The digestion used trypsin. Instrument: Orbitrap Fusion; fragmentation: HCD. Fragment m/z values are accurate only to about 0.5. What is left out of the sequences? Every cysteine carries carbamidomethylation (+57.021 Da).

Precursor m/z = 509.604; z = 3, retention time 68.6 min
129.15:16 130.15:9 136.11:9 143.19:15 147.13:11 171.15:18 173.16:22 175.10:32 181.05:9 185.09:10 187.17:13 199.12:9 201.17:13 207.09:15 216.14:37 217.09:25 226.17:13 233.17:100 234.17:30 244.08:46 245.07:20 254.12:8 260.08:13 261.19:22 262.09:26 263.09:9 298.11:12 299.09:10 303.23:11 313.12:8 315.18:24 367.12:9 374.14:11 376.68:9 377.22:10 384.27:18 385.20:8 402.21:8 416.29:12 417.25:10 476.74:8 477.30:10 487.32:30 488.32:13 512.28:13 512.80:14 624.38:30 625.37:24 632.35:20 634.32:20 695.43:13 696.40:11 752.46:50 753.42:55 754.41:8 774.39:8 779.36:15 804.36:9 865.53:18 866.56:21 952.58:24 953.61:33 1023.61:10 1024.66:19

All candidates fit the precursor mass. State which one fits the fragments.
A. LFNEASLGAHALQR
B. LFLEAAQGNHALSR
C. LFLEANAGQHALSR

A, LFNEASLGAHALQR.

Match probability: 99%
Fragment ions: 175.10 y1, 233.17 a2, 244.08 y4^2, 261.19 b2, 303.23 y2, 376.68 y7^2, 416.29 y3, 476.74 y9^2, 487.32 y4, 488.32 y4 M+1, 624.38 y5, 634.32 a6 or y12^2, 695.43 y6, 752.46 y7, 865.53 y8, 952.58 y9, 1023.61 y10